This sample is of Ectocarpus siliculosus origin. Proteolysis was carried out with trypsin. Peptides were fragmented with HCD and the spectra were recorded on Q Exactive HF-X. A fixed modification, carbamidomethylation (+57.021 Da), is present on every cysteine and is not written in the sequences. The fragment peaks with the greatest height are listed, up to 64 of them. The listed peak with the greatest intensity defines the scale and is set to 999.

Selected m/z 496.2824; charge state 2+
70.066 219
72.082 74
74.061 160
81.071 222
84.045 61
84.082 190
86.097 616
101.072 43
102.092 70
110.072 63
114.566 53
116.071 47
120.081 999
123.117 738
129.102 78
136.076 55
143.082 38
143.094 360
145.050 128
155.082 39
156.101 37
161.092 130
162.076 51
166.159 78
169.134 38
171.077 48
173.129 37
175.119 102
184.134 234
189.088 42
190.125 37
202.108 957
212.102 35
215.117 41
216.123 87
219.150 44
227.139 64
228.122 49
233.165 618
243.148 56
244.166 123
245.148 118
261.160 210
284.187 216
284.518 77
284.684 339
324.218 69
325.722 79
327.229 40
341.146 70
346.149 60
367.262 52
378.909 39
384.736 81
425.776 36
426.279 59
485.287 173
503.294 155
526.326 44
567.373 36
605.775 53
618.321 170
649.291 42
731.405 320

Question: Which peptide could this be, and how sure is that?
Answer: FLLDSLQR (95%)

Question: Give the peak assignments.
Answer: 84.045 is imm(Q-NH3), 86.097 is imm(L/I), 101.072 is imm(Q), 120.081 is imm(F), 175.119 is y1, 233.165 is a2, 243.148 is b2-H2O, 261.160 is b2, 485.287 is y4-H2O, 503.294 is y4, 618.321 is y5, 731.405 is y6

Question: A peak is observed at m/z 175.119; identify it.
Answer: The peak at m/z 175.119 belongs to y1, i.e. the last residue (R), charge 1+.

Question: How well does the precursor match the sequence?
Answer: Theoretical m/z = 496.2822, thus error = +0.4 ppm.